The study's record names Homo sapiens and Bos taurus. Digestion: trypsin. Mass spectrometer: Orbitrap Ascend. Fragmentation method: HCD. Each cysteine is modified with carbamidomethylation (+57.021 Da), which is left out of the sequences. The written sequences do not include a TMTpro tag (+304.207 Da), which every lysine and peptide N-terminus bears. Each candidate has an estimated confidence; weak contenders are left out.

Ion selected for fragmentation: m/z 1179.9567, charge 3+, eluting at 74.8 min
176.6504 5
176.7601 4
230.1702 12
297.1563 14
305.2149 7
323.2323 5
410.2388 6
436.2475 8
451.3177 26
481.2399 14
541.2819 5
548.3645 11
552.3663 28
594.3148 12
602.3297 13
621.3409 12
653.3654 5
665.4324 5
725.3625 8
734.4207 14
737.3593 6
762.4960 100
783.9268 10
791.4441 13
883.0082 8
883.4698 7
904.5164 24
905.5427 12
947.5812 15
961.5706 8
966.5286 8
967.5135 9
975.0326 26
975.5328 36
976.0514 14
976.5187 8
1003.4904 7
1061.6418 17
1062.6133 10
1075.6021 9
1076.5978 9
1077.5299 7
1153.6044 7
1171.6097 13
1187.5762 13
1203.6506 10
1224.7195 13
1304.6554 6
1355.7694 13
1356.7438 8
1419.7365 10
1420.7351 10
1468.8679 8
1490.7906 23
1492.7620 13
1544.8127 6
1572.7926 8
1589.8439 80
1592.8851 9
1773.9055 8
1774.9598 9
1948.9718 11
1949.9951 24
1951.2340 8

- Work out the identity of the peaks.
  - y1 +K, 451.3177
- y2 +T, 552.3663
- y4 +PI, 762.4960
- y6 +GQ, 947.5812
- y7 +N, 1061.6418
- y15^2+, 975.0326
- b1 +M, 436.2475
- b3 +GQ, 621.3409
- b4 +L, 734.4207
- b5 +G, 791.4441
- b6 +L, 904.5164
- b8 +GN, 1075.6021
- b9 +Q, 1203.6506
- b11 +TD, 1419.7365
- b13 +AV, 1589.8439
- b15 +PS, 1773.9055
- y15-NH3^2+, 966.5286
- b13-NH3, 1572.7926
- int PAQ, 297.1563
- int PAQI, 410.2388
- int PSPAQ, 481.2399
- int PAQIM, 541.2819
- whole tag, 305.2149
- y15^2+ isotope, 975.5328
- b8 isotope, 1076.5978
- b11 isotope, 1420.7351

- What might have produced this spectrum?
  MGQLGLGNQTDAVPSPAQIMYNGQPITK, probability 0.99

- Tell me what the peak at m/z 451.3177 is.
  That's y1 at m/z 451.3177, in other words the last residue (K), charge 1+.

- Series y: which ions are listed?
  y1, y2, y4, y6, y7 and y15.

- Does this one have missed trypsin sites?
  It has none.

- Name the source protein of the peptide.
  Protein RCC2 (RCC2, Q9P258, Homo sapiens), residues 231 to 258 (not unique: other genes encoding it, 1).